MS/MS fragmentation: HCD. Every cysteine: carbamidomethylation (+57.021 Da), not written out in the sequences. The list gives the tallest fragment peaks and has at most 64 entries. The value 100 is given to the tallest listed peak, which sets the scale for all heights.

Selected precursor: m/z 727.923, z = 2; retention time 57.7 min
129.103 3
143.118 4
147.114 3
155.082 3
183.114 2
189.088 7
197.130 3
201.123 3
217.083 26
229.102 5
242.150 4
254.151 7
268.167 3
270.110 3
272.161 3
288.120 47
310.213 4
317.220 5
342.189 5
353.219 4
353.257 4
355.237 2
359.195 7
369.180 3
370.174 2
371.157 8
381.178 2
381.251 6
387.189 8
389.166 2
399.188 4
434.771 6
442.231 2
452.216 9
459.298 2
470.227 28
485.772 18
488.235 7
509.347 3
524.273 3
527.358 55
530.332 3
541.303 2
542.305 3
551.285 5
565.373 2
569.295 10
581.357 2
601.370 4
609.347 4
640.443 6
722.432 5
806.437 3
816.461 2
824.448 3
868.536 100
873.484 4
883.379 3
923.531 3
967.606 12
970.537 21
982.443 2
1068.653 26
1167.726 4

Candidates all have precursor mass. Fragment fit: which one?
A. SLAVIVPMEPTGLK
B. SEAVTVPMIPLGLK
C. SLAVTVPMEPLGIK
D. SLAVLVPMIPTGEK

B
Matching the b and y ions to the spectrum gives 4 for A, 13 for B, 5 for C and 3 for D.

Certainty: confident, 99%
Matched peaks: y1 at 147.114; y3 at 317.220; y5 at 527.358; y6 at 640.443; y8 at 868.536; y8^2+ at 434.771; y9 at 967.606; y10 at 1068.653; y11 at 1167.726; b2 at 217.083; b3 at 288.120; b4 at 387.189; b5 at 488.235; y1-18 at 129.103; b3-18 at 270.110; b4-18 at 369.180; b5-18 at 470.227; b6-18 at 569.295; a2 at 189.088; a4 at 359.195; internal-VT-18 at 183.114; internal-VP at 197.130; internal-VT at 201.123; internal-PM at 229.102; internal-AVT-18 at 254.151; internal-PLG at 268.167; internal-AVT at 272.161; internal-PMI at 342.189; internal-IPLG at 381.251; internal-PMIPLG at 609.347